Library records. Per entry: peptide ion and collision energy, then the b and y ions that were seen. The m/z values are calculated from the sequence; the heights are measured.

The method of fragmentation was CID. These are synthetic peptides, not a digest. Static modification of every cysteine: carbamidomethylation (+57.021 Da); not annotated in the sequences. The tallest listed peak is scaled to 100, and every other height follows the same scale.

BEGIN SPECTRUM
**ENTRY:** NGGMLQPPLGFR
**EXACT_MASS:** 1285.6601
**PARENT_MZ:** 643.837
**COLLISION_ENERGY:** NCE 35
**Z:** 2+
ProductMz;rel. int.;assignment
229.093;5.0;b3
322.187;1.0;y2
360.134;7.0;b4
379.209;3.0;y3
473.218;10.0;b5
529.794;1.0;y9++
558.305;2.0;y10++
586.816;1.0;y11++
589.346;2.0;y5
601.276;39.0;b6
686.398;100.0;y6
698.329;1.0;b7
814.457;25.0;y7
908.466;5.0;b9
927.541;16.0;y8
1058.582;1.0;y9
1112.556;1.0;b11
END SPECTRUM

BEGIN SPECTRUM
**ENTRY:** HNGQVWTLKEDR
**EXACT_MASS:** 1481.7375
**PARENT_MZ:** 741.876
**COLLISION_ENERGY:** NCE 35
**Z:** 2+
ProductMz;rel. int.;assignment
252.109;23.4;b2
290.146;19.2;y2
309.131;2.1;b3
419.188;17.0;y3
437.189;17.0;b4
468.738;4.3;b8++
523.785;4.3;y8++
536.258;21.3;b5
547.283;29.8;y4
597.307;4.3;b10++
616.325;8.5;y10++
654.820;8.5;b11++
660.367;23.4;y5
673.347;100.0;y11++
722.337;21.3;b6
761.415;29.8;y6
823.385;6.4;b7
936.469;14.9;b8
947.495;76.6;y7
1046.563;31.9;y8
1064.564;8.5;b9
1174.621;10.6;y9
1193.606;12.8;b10
1231.643;76.6;y10
1308.633;36.2;b11
1345.686;19.2;y11
END SPECTRUM

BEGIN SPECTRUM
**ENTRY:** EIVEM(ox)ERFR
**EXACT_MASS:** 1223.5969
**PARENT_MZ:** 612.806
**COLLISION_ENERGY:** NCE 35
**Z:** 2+
ProductMz;rel. int.;assignment
175.119;14.3;y1
243.134;14.3;b2
322.187;21.4;y2
342.202;14.3;b3
377.687;50.0;y5++
442.208;14.3;y6++
471.245;14.3;b4
478.288;100.0;y3
491.742;14.3;y7++
548.284;100.0;y8++
747.323;35.7;b6
903.424;21.4;b7
1050.492;35.7;b8
END SPECTRUM

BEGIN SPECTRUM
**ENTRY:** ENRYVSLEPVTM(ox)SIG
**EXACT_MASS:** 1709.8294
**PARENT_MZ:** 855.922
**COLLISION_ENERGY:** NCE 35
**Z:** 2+
ProductMz;rel. int.;assignment
400.194;2.0;b3
423.191;2.0;y4
524.238;9.0;y5
563.257;3.0;b4
644.830;6.0;b11++
662.326;32.0;b5
718.348;4.0;b12++
720.360;81.0;y7
734.379;1.0;y13++
749.358;6.0;b6
761.864;14.0;b13++
791.401;2.0;y14++
818.406;42.0;b14++
862.442;18.0;b7
962.486;3.0;y9
991.484;100.0;b8
1049.518;23.0;y10
1148.587;2.0;y11
1187.605;21.0;b10
1288.653;5.0;b11
1311.650;1.0;y12
1435.689;2.0;b12
END SPECTRUM

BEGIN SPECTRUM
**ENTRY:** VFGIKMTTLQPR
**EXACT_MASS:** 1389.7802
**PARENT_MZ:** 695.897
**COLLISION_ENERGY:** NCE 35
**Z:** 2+
ProductMz;rel. int.;assignment
247.144;14.0;b2
272.172;13.0;y2
304.166;33.0;b3
338.696;1.0;b6++
358.208;1.0;y6++
389.220;31.0;b7++
400.230;11.0;y3
417.250;12.0;b4
423.729;1.0;y7++
487.776;24.0;y8++
513.314;13.0;y4
544.318;7.0;y9++
545.345;5.0;b5
560.315;2.0;b10++
572.829;22.0;y10++
614.362;22.0;y5
646.363;27.0;y11++
676.385;20.0;b6
715.410;59.0;y6
777.433;7.0;b7
846.450;100.0;y7
878.480;4.0;b8
974.545;73.0;y8
991.565;7.0;b9
1087.629;2.0;y9
1119.623;14.0;b10
1144.651;10.0;y10
1216.676;1.0;b11
END SPECTRUM

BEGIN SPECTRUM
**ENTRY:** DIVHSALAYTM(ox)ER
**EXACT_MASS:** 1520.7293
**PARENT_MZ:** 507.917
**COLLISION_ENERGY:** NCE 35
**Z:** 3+
ProductMz;rel. int.;assignment
175.119;2.1;y1
229.118;10.4;b2
276.642;16.7;b5++
304.162;16.7;y2
312.161;2.1;b6++
328.187;2.1;b3
358.158;97.9;y5++
368.703;22.9;b7++
393.676;37.5;y6++
404.222;89.6;b8++
450.218;8.3;y7++
451.197;35.4;y3
465.246;4.2;b4
485.753;91.7;b9++
536.277;37.5;b10++
552.245;100.0;y4
609.795;18.8;b11++
623.315;22.9;b6
647.316;33.3;y11++
674.316;6.2;b12++
715.308;77.1;y5
736.399;60.4;b7
786.345;20.8;y6
807.436;81.2;b8
970.466;8.3;y8
END SPECTRUM

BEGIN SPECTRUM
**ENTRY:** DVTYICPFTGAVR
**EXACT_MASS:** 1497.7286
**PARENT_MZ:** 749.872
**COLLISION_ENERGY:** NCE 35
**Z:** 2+
ProductMz;rel. int.;assignment
274.187;2.0;y2
316.150;4.0;b3
402.246;5.0;y4
454.226;3.0;y8++
479.214;13.0;b4
503.294;4.0;y5
510.768;3.0;y9++
592.298;40.0;b5
642.824;32.0;y11++
650.362;2.0;y6
907.445;100.0;y8
996.450;2.0;b8
1020.530;35.0;y9
1097.497;3.0;b9
1183.593;7.0;y10
1225.556;2.0;b11
1284.641;2.0;y11
1324.624;3.0;b12
END SPECTRUM

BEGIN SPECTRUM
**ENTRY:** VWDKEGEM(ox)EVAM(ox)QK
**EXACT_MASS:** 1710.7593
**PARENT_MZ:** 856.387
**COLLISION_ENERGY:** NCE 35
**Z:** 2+
ProductMz;rel. int.;assignment
275.171;4.7;y2
286.155;15.1;b2
401.182;25.6;b3
422.207;24.4;y3
493.244;52.3;y4
529.277;22.1;b4
560.734;2.3;b9++
592.312;37.2;y5
645.787;2.3;b11++
656.300;77.9;y11++
658.320;61.6;b5
713.813;75.6;y12++
715.341;14.0;b6
719.305;5.8;b12++
721.355;19.8;y6
783.334;10.5;b13++
806.853;45.3;y13++
844.384;39.5;b7
868.390;25.6;y7
991.419;31.4;b8
997.433;10.5;y8
1054.454;100.0;y9
1120.462;37.2;b9
1183.497;69.8;y10
1219.530;52.3;b10
1290.567;30.2;b11
1311.592;9.3;y11
1426.619;19.8;y12
1437.603;17.4;b12
1565.661;4.7;b13
END SPECTRUM

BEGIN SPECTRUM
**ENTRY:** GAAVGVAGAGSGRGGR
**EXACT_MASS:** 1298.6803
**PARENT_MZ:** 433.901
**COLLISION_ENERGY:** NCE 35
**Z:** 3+
ProductMz;rel. int.;assignment
200.103;6.0;b3
251.646;2.0;y5++
295.162;2.0;y6++
299.171;11.0;b4
323.673;3.0;y7++
356.193;4.0;b5
359.191;3.0;y8++
387.702;27.0;y9++
423.220;11.0;y10++
455.261;4.0;b6
472.755;9.0;y11++
501.265;100.0;y12++
526.298;8.0;b7
550.800;14.0;y13++
586.318;12.0;y14++
END SPECTRUM

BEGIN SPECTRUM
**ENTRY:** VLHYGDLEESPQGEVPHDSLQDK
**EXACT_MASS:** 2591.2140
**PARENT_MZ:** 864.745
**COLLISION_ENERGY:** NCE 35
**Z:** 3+
ProductMz;rel. int.;assignment
262.140;1.1;y2
350.219;13.8;b3
390.198;1.1;y3
421.704;5.7;y7++
470.230;16.1;y8++
503.282;2.3;y4
513.282;5.7;b4
519.764;5.7;y9++
570.303;2.3;b5
590.314;11.5;y5
612.796;2.3;y11++
676.826;2.3;y12++
684.825;2.3;b12++
685.330;8.0;b6
705.341;8.0;y6
713.336;4.6;b13++
725.352;26.4;y13++
768.868;24.1;y14++
777.857;21.8;b14++
798.414;8.0;b7
827.391;18.4;b15++
833.389;11.5;y15++
842.400;9.2;y7
897.911;6.9;y16++
927.457;9.2;b8
939.453;100.0;y8
944.447;2.3;b17++
954.453;9.2;y17++
1001.961;6.9;b18++
1011.966;3.4;y18++
1038.521;11.5;y9
1040.477;41.4;y19++
1045.477;2.3;b19++
1056.500;12.6;b9
1102.019;2.3;b20++
1122.009;44.8;y20++
1143.532;18.4;b10
1166.048;2.3;b21++
1167.564;3.4;y10
1190.538;11.5;y21++
1223.562;9.2;b22++
1224.585;16.1;y11
1352.644;1.1;y12
1368.643;3.4;b12
1449.697;4.6;y13
1536.729;1.1;y14
1554.707;4.6;b14
1653.776;9.2;b15
END SPECTRUM

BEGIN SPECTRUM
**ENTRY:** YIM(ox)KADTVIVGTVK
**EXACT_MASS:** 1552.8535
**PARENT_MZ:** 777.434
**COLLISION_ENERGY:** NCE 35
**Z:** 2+
ProductMz;rel. int.;assignment
277.155;4.4;b2
347.229;4.4;y3
404.250;17.8;y4
424.190;20.0;b3
503.319;15.6;y5
526.278;4.4;b9++
552.285;8.9;b4
565.843;6.7;y11++
575.812;4.4;b10++
616.403;17.8;y6
623.322;13.3;b5
639.360;88.9;y12++
695.902;15.6;y13++
704.381;2.2;b13++
715.471;11.1;y7
738.349;13.3;b6
816.519;28.9;y8
839.397;4.4;b7
931.546;62.2;y9
938.465;11.1;b8
1002.583;100.0;y10
1051.549;13.3;b9
1130.678;44.4;y11
1150.618;13.3;b10
1207.639;4.4;b11
1277.713;11.1;y12
1308.687;2.2;b12
1407.755;4.4;b13
END SPECTRUM